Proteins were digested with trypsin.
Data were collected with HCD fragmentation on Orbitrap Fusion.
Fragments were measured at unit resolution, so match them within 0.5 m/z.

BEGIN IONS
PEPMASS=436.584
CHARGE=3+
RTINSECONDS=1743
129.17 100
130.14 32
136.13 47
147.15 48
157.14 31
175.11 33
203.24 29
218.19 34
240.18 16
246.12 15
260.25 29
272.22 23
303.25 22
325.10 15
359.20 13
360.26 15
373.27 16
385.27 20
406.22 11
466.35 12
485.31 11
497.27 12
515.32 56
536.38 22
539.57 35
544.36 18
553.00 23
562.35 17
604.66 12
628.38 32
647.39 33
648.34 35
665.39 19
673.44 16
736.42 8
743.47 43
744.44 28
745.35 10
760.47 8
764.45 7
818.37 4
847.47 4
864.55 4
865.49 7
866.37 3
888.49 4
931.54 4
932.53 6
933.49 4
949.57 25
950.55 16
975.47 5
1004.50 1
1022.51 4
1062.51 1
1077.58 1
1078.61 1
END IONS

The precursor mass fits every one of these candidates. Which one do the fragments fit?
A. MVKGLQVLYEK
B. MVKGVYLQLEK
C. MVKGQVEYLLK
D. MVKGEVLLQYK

C
Compare the matched b and y ions: 5 for A, 6 for B, 13 for C and 5 for D.

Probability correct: 99%
Fragment ions:
| m/z | ion |
|---|---|
| 129.17 | y1-18 |
| 136.13 | immonium Y |
| 147.15 | y1 |
| 203.24 | a2 |
| 260.25 | y2 |
| 359.20 | b3 |
| 360.26 | y9(3+) |
| 373.27 | y3 |
| 466.35 | y8-18(2+) |
| 536.38 | y4 |
| 539.57 | y9(2+) |
| 544.36 | b5 |
| 665.39 | y5 |
| 764.45 | y6 |
| 931.54 | y8-18 |
| 932.53 | y8-17 |
| 933.49 | y8-17 13C |
| 949.57 | y8 |
| 950.55 | y8 13C |
| 1077.58 | y9 |
| 1078.61 | y9 13C |